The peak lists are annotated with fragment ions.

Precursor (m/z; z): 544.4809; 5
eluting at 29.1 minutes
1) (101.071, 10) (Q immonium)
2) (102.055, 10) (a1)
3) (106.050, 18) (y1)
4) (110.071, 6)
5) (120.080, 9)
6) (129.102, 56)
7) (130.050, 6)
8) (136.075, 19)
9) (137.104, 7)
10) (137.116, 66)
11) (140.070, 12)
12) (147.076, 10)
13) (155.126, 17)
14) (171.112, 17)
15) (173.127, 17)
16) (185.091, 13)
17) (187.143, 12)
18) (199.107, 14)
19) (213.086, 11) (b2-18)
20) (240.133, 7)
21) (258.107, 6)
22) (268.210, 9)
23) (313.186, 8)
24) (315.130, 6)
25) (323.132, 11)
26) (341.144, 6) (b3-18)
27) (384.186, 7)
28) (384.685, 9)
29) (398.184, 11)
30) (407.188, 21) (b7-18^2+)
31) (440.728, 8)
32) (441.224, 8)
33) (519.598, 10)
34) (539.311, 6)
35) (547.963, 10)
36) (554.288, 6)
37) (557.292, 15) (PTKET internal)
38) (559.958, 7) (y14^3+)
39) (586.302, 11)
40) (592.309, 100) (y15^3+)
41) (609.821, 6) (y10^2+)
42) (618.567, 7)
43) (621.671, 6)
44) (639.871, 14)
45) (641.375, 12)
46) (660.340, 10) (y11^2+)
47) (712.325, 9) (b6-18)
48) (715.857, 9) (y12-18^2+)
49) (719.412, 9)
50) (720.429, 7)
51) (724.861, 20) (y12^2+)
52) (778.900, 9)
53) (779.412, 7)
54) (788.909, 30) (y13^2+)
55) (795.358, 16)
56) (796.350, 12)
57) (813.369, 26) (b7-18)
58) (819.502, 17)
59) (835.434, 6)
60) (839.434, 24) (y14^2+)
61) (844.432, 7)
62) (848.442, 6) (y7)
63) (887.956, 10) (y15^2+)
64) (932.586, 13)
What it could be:
#1 ETQEKNTLPTKETIEQEKRSEIS, 90%
Calculated mass: 2717.3719 Da; Error: -1.4 ppm; Protein match: Thymosin beta-10 (TMSB10, P63313); Organism: Homo sapiens; Observed mass: 2717.368 Da; Order taken from the database: E1-L8, I14-Q16, E17-I22

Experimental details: Organism: Homo sapiens. Conditions of this sample: material: cell lysate; method: SILAC, Q Exactive; silac pair: MCF-10A vs MCF-7. Fragmentation used: HCD.